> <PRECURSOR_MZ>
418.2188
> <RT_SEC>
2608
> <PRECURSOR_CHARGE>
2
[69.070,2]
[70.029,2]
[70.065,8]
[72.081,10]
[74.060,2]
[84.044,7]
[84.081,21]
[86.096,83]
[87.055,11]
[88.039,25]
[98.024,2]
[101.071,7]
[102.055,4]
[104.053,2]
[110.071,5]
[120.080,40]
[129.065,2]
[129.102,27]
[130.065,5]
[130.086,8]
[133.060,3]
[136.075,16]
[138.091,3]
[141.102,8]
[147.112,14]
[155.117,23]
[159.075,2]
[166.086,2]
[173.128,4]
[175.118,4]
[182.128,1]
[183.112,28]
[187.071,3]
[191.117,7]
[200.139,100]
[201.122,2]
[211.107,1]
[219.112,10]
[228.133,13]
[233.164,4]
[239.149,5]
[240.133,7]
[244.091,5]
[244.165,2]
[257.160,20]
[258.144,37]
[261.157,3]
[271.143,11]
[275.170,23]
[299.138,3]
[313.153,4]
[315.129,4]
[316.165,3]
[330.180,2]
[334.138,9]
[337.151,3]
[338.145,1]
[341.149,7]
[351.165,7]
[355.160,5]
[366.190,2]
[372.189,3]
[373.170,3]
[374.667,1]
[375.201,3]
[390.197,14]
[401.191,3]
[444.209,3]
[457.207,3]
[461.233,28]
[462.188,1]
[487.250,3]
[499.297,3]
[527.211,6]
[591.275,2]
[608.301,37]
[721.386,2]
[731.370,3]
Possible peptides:
* NLFADQK - very high
Elemental formula: C37H58N10O12 | Monoisotopic mass: 834.4236 Da | Precursor error: -0.6 ppm | Backbone bonds with an ion: 6 of 6 | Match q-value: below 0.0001 | Measured neutral mass: 834.423 Da | Order not fixed by the main ion series: none
Peak assignments: 84.044 is imm. Q-NH3, 84.081 is imm. K-NH3, 86.096 is imm. L/I, 87.055 is a1, 88.039 is imm. D, 101.071 is imm. Q, 120.080 is imm. F, 129.102 is y1-H2O, 130.086 is y1-NH3, 147.112 is y1, 159.075 is int(AD-CO), 187.071 is int(AD), 191.117 is int(FA-CO), 200.139 is a2, 211.107 is b2-NH3, 219.112 is int(FA), 228.133 is b2, 233.164 is int(LF-CO), 244.091 is int(DQ), 257.160 is y2-H2O, 258.144 is y2-NH3, 261.157 is int(LF), 275.170 is y2, 315.129 is int(ADQ), 334.138 is int(FAD), 372.189 is y3-H2O, 373.170 is y3-NH3, 375.201 is b3, 390.197 is y3, 444.209 is y4-NH3, 461.233 is y4, 591.275 is y5-NH3, 608.301 is y5, 721.386 is y6

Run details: Origin (species): Mytilus edulis. Proteins were subjected to digestion with trypsin. MS used: Q Exactive.